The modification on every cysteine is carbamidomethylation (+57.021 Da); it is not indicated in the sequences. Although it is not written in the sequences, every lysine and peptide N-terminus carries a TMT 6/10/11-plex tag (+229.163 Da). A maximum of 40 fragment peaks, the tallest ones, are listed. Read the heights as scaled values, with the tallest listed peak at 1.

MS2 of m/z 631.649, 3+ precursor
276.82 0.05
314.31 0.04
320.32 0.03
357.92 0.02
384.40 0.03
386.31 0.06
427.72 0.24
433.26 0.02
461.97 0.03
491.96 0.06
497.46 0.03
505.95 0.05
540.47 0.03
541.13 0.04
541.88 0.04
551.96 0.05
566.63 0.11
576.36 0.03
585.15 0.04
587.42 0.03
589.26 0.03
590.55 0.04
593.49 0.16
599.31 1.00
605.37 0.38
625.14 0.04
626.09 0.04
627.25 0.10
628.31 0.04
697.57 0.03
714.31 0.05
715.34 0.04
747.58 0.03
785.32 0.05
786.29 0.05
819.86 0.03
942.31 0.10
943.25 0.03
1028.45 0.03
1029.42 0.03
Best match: RPS(+79.97)SQGWASPQVAGR [0.80]; or RPSS(+79.97)QGWASPQVAGR [0.15]
The peaks do not settle the modification site.
Protein: ADAMTS-like protein 4 (ADAMTSL4, Q6UY14)
Species: Homo sapiens
Precursor neutral mass: 1891.925 Da
Assignments (top candidate):
276.82 0.05 = b_3-H3PO4 2+
314.31 0.04 = n/a
320.32 0.03 = b_4-H3PO4 2+
357.92 0.02 = n/a
384.40 0.03 = n/a
386.31 0.06 = b_1
427.72 0.24 = n/a
433.26 0.02 = b_5 2+
461.97 0.03 = n/a
491.96 0.06 = n/a
497.46 0.03 = n/a
505.95 0.05 = n/a
540.47 0.03 = n/a
541.13 0.04 = b_8-H3PO4 2+
541.88 0.04 = n/a
551.96 0.05 = n/a
566.63 0.11 = n/a
576.36 0.03 = n/a
585.15 0.04 = n/a
587.42 0.03 = n/a
589.26 0.03 = n/a
590.55 0.04 = n/a
593.49 0.16 = n/a
599.31 1.00 = precursor-H3PO4 3+
605.37 0.38 = n/a
625.14 0.04 = n/a
626.09 0.04 = n/a
627.25 0.10 = y_6
628.31 0.04 = y_6 isotope
697.57 0.03 = n/a
714.31 0.05 = y_7
715.34 0.04 = n/a
747.58 0.03 = n/a
785.32 0.05 = y_8
786.29 0.05 = n/a
819.86 0.03 = n/a
942.31 0.10 = n/a
943.25 0.03 = n/a
1028.45 0.03 = y_10
1029.42 0.03 = n/a

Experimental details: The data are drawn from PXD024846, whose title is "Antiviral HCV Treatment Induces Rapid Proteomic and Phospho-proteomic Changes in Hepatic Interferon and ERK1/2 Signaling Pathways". The sample was sourced from Homo sapiens. Conditions of this sample: material: liver biopsy; clinical group: chronic hepatitis C virus infection; treatment: before and after direct-acting antiviral therapy mixed in TMT plex. Spectra were acquired on Orbitrap Fusion. Fragments were measured at unit resolution, so match them within 0.5 m/z.